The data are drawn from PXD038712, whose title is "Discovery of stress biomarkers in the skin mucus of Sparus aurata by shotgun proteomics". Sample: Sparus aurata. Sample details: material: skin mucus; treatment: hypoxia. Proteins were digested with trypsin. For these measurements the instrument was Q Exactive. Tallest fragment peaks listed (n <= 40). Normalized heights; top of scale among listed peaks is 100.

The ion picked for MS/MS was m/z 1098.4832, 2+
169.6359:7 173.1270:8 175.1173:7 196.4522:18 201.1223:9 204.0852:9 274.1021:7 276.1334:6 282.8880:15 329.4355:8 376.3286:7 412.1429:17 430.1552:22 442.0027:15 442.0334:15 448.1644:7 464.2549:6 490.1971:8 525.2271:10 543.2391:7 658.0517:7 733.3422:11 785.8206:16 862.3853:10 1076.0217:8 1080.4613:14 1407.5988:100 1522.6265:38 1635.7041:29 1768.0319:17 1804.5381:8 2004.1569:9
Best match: DASSSILDPTESMETAEEQR, fairly high, 90%
Elemental formula: C87H142N24O40S; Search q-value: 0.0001; Protein: Mini-chromosome maintenance complex-binding protein (MCMBP, A0A671XU65); Position in protein: 278-297; Precursor neutral mass: 2194.952 Da
Labelled peaks: 173.13 int. SI-CO, 175.12 y1, 201.12 int. SI, 274.10 b3, 430.16 b5-H2O, 448.16 b5, 543.24 b6-H2O, 733.34 y6, 862.39 y7, 1080.46 y9, 1407.60 y12, 1522.63 y13, 1635.70 b16